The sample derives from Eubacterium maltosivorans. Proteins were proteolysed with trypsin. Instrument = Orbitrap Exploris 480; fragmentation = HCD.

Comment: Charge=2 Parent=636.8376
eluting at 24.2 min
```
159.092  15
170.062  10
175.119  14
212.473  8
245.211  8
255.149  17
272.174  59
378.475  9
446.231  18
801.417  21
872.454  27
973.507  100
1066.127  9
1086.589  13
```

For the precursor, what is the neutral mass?
It comes to 1271.661 Da, via (m/z − 1.00728) × 2.

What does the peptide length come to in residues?
11 residues.

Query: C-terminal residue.
Arginine, R.

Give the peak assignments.
175.12: y(1) +R
446.23: y(4) +EAA
801.42: y(7) +NQI
872.45: y(8) +A
973.51: y(9) +T
1086.59: y(10) +I
272.17: a(2)
159.09: Imm-W

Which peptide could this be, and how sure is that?
WITANQIEAAR (99%)